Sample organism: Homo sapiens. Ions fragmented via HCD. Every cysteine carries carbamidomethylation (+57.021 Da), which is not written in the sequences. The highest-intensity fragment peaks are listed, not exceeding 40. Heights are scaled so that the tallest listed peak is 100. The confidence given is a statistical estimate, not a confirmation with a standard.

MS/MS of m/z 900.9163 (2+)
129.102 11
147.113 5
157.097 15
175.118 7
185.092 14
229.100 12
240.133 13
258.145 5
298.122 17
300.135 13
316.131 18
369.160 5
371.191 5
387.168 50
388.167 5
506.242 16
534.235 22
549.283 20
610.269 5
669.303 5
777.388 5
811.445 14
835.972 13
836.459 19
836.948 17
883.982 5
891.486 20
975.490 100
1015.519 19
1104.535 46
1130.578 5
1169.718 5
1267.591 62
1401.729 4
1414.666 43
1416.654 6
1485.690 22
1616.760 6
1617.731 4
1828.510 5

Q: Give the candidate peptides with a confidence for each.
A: SPMAFYEPTLDCTLR, 0.99

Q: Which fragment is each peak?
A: a_2 at 157.097, y_1 at 175.118, b_2 at 185.092, PM internal at 229.100, b_3-18 at 298.122, PMA internal at 300.135, b_3 at 316.131, b_4-18 at 369.160, b_4 at 387.168, a_5 at 506.242, b_5 at 534.235, y_4 at 549.283, PMAFY internal at 610.269, y_6 at 777.388, y_8 at 975.490, y_9 at 1104.535, y_10 at 1267.591, y_11 at 1414.666, y_12 at 1485.690, y_13 at 1616.760

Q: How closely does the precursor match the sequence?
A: The error is -2.3 ppm relative to the theoretical m/z of 900.9184.

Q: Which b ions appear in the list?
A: b2, b3, b4 and b5.